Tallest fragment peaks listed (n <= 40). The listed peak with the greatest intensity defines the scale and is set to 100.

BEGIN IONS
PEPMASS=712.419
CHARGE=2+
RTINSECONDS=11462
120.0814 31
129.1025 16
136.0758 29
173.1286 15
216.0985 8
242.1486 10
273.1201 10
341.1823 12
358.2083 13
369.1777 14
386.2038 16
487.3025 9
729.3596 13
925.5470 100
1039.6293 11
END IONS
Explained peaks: 487.30 (y4); 358.21 (y6++); 925.55 (y8); 216.10 (b2); 273.12 (b3); 386.20 (b4); 369.18 (b4-NH3)
Proposed peptides:
1. QSGIIPLLDLAQR - very strong
Mods: none
Chemical formula: C63H110N18O19
Explained intensity: 56%
Backbone bonds with an ion: 6 of 12
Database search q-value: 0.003
Neutral mass: 1422.823 Da
Order not fixed by the main ion series: Q1-S2, P6-L7, L8-D9, L10-R13

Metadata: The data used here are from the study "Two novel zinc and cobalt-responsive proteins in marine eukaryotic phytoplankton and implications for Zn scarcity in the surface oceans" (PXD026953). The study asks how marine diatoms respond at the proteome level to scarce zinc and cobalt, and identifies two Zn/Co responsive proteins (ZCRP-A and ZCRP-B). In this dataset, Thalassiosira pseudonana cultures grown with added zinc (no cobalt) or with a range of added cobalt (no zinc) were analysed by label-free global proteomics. Sample conditions: organism: Thalassiosira pseudonana; strain: CCMP1335; material: whole cells; treatment: zinc added (no cobalt); time: log phase; medium: EDTA-buffered trace metal seawater medium. Proteins were proteolysed with trypsin. These spectra were measured on Q Exactive.